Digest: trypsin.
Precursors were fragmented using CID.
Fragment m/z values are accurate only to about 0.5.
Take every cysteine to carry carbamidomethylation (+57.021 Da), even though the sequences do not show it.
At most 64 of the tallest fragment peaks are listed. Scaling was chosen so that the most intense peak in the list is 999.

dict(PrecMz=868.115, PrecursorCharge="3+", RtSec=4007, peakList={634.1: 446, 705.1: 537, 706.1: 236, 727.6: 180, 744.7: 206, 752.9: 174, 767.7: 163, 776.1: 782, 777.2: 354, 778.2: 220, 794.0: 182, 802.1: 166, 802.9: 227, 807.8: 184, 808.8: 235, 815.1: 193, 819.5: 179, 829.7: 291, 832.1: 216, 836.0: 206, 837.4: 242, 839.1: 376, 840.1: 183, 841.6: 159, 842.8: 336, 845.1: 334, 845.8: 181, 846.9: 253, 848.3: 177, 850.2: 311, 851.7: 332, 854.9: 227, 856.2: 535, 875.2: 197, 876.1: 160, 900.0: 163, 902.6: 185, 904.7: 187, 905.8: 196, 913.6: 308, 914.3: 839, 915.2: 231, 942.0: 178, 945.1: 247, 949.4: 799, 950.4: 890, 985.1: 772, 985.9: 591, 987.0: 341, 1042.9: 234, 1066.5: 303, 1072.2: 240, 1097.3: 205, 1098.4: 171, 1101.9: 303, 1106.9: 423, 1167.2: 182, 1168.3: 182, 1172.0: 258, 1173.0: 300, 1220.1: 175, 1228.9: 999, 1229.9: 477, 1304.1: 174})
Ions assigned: 634.1 = y(5), 705.1 = y(6), 776.1 = y(7), 875.2 = y(8), 807.8 = b(17)++, 914.3 = b(19)++, 949.4 = b(20)++, 985.1 = b(21)++, 1106.9 = b(23)++, 1172.0 = b(24)++, 1228.9 = b(25)++, 815.1 = b(9)-H2O, 1097.3 = y(22)++ or b(23)-H2O++, 706.1 = y(6) iso1, 777.2 = y(7) iso1
Ranked matches:
1. VVPNAGHSANEPGIAAELVAANEMLK	favoured, 80%
2. other	outside chance, 20%